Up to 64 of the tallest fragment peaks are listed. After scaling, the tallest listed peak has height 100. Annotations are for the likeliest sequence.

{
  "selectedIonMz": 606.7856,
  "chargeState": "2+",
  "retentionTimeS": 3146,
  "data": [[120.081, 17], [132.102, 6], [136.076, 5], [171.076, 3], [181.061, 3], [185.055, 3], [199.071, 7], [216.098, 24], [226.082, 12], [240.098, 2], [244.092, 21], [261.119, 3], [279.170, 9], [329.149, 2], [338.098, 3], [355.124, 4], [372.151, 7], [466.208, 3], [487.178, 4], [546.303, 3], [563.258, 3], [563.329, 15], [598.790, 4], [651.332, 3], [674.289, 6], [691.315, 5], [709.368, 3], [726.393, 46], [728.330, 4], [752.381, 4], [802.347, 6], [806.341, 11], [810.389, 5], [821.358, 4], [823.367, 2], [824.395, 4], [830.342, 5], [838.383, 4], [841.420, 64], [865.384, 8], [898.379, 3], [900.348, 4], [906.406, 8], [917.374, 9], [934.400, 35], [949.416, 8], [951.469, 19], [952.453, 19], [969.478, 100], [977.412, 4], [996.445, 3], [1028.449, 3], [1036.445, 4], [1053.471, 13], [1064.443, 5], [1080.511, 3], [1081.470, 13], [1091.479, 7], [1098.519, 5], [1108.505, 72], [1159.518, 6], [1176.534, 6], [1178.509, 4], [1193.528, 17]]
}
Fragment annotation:
y1+: 132.102
y2+: 279.170
y4+: 563.329
y5+: 726.393
y6+: 841.420
y7+: 969.478
y8+: 1098.519
b2+: 244.092
b3+: 372.151
b4+: 487.178
b6+: 806.341
b7+: 934.400
b8+: 1081.470
y4-NH3+: 546.303
y5-NH3+: 709.368
y6-NH3+: 824.395
y7-H2O+: 951.469
y7-NH3+: 952.453
y8-H2O+: 1080.511
b2-H2O+: 226.082
b3-NH3+: 355.124
b7-NH3+: 917.374
b8-NH3+: 1064.443
a2+: 216.098
a7+: 906.406
a8+: 1053.471
int QDYR: 563.258
F immonium: 120.081
Y immonium: 136.076
Shortlist:
#1 NEQDYRQFL [0.99]
Calculated monoisotopic mass: 1211.5571 Da | Error: -0.4 ppm | Intensity explained: 68% | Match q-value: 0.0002 | Protein: Centrosomal protein of 152 kDa (CEP152, O94986) | Protein's organism: Homo sapiens | Observed mass: 1211.557 Da

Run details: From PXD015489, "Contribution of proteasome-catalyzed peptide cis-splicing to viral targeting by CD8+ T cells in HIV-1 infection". Sample: Homo sapiens. The sample: strain: C8166; material: T cell line cells; treatment: uninfected; extract: HLA class I-bound peptides (W6/32 immunoprecipitation). The peptides were measured without protease digestion. The instrument in this experiment was Orbitrap Fusion Lumos.